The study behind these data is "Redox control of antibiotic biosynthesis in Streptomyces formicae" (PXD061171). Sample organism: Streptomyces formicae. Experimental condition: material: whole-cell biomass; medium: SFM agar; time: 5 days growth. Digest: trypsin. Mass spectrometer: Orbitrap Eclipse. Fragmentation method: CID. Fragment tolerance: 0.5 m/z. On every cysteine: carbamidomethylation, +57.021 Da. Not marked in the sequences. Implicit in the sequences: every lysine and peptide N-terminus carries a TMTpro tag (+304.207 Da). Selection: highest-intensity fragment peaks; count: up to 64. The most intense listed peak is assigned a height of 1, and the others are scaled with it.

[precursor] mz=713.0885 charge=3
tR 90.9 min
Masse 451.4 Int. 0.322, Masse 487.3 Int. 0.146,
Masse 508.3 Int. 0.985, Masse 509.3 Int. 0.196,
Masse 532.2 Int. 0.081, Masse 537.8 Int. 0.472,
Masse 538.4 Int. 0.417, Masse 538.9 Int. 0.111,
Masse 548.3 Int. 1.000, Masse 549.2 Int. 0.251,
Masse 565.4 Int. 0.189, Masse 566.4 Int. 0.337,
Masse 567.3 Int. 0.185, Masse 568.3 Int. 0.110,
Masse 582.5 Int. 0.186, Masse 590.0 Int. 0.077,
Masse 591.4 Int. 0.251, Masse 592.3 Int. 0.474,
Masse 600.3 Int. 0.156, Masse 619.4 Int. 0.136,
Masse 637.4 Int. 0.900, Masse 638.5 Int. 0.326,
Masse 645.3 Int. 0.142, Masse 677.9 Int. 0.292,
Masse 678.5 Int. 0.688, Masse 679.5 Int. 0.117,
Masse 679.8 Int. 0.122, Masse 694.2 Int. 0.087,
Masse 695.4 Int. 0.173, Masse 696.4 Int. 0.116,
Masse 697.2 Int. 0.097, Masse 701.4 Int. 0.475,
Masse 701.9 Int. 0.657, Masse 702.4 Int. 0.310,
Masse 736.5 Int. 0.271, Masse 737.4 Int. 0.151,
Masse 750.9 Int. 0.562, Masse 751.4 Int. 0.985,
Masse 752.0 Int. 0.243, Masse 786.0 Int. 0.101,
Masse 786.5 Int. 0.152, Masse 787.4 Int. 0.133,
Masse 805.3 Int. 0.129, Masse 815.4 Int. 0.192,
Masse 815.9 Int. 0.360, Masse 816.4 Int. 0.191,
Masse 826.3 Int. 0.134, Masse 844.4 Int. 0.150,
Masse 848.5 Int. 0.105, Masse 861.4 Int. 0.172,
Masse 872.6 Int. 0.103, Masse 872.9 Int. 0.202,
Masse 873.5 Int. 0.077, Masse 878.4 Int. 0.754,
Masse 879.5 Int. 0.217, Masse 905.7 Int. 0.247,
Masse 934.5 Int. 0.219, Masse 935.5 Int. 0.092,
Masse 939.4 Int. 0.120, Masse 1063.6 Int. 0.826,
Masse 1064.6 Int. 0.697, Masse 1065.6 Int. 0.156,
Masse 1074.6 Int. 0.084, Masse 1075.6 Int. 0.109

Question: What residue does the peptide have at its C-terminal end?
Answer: Lysine, written K.

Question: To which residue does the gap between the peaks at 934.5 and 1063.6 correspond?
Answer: The gap amounts to 129.1; the matching residue is glutamate (E) at residue mass 129.0.

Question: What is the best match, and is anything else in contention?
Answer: LGIQAFEPQLVEGK (99%)

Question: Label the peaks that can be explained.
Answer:
451.4	y1
508.3	y2
637.4	y3
736.5	y4
1074.6	y7
537.8	y7(2+)
934.5	b6
1063.6	b7
701.9	b10(2+)
751.4	b11(2+)
815.9	b12(2+)
844.4	b13(2+)
619.4	y3-18
509.3	y2 iso1
638.5	y3 iso1
737.4	y4 iso1
935.5	b6 iso1
1064.6	b7 iso1

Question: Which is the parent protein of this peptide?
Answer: DNA-directed RNA polymerase subunit beta' (rpoC, A0ABY3WDV2), residues 507 to 520.

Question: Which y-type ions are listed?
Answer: y1, y2, y3, y4 and y7.

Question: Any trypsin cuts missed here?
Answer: Count: 0.